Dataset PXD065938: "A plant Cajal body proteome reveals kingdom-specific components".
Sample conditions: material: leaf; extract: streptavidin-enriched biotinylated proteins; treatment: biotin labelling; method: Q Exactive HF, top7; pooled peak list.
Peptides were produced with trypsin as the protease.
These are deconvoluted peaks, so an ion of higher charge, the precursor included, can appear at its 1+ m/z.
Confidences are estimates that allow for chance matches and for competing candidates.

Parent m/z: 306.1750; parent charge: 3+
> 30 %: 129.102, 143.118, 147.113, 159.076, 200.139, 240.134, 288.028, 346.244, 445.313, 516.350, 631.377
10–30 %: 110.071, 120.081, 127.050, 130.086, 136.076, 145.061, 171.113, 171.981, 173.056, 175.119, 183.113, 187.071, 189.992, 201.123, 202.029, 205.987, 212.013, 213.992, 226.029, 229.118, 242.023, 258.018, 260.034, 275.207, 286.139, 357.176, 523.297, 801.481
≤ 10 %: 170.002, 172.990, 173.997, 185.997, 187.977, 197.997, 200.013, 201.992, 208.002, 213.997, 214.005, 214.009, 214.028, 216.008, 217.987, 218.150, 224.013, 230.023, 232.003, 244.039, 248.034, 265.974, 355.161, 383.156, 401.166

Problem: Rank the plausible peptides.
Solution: N(deam)GLDAVAKK - 98%

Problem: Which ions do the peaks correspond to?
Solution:
mz,ion
129.102,y(1)-H2O
130.086,y(1)-NH3
145.061,a(2)
147.113,y(1)
173.056,b(2)
275.207,y(2)
286.139,b(3)
346.244,y(3)
357.176,int GLDA
383.156,b(4)-H2O
401.166,b(4)
445.313,y(4)
516.350,y(5)
631.377,y(6)
801.481,y(8)

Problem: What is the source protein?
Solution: Large ribosomal subunit protein bL28c (RPL28, P30956, Nicotiana tabacum), residues 135 to 143 (not unique: other genes encoding it, 1).